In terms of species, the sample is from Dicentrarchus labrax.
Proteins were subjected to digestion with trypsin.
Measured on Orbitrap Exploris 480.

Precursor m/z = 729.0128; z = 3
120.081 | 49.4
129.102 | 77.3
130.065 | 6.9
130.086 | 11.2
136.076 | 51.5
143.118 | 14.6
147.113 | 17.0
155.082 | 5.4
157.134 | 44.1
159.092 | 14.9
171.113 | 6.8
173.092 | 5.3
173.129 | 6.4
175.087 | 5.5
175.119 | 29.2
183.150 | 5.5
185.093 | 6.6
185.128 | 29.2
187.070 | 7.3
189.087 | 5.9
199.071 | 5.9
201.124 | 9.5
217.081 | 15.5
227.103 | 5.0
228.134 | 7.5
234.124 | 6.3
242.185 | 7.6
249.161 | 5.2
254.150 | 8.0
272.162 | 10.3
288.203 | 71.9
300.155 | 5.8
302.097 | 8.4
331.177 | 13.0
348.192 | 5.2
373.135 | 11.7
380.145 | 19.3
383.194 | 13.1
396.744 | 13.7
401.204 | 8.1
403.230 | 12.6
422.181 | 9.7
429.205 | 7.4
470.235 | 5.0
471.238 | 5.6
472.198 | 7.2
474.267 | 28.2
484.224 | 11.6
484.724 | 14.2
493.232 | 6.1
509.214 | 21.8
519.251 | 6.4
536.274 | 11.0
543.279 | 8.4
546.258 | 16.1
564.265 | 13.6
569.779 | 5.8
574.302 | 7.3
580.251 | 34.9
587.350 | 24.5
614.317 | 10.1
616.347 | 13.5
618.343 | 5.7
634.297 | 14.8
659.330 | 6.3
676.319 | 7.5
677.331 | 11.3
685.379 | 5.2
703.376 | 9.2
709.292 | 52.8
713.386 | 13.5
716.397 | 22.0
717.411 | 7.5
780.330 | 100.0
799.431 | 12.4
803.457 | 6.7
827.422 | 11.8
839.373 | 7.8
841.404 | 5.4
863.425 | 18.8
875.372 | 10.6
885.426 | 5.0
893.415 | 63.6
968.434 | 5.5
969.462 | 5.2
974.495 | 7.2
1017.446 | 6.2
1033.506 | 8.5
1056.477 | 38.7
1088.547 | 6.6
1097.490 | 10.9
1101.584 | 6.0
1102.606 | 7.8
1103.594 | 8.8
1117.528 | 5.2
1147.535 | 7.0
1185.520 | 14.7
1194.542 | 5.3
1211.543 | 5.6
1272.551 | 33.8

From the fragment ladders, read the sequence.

The neutral mass is 2184.017 Da for the 3+ precursor at m/z 729.0128.

y ladder, read from the C-terminal end, beginning with water plus a proton (19.018):
y1 175.119: +156.101 = R
y2 288.203: +113.084 = L/I
y3 403.230: +115.027 = D
y4 474.267: +71.037 = A
y5 587.350: +113.083 = L/I
y6 716.397: +129.047 = E
y7 863.425: +147.028 = M(+15.99)
y9 1097.490: +234.065 = a gap consistent with M(+15.99) + S
y10 1211.543: +114.053 = N
Final y -> MH+: 973.48 = an unresolved gap

b fragments, read from the N-terminus, starting with one proton (1.007):
b2 242.185: +241.178 = a gap consistent with K + L/I
b? 543.279: +301.094 = a gap consistent with D + W
b? 614.317: +71.038 = A
b? 713.386: +99.069 = V
b? 827.422: +114.036 = N
b? 974.495: +147.073 = F
b? 1088.547: +114.052 = N

So far the sequence reads [241.178][301.094]AVNFN[234.065]M(+15.99)ELADLR, with masses in place of the unread parts. L stands for leucine or isoleucine, which have the same mass.

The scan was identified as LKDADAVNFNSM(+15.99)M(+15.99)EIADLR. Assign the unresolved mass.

Gap 241.178 -> LK (241.179)
Gap 301.094 -> DAD (301.091)
Gap 234.065 -> SM(+15.99) (234.067)
Calculated mass 2184.019 Da; observed 2184.017 Da.

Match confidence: confident, 99%
Ions assigned:
mz,ion
120.081,immonium F
175.119,y1
242.185,b2
288.203,y2
300.155,internal IAD
302.097,internal DAD
348.192,b7-H2O 2+
373.135,internal DADA
403.230,y3
474.267,y4
543.279,b5
587.350,y5
614.317,b6
713.386,b7
716.397,y6
799.431,a8
827.422,b8
863.425,y7
974.495,b9
1088.547,b10
1097.490,y9
1147.535,y10-CH4SO
1211.543,y10
Another precursor seems to contribute: ALSEYLAEASSC(+57.02)R (2+, m/z 728.84): b2 185.128, b3 272.162, b4 401.204, y3 422.181, y4 509.214, b5 564.265, y5 580.251, y6 709.292, y7 780.330, y8 893.415, y9 1056.477, y10 1185.520, y11 1272.551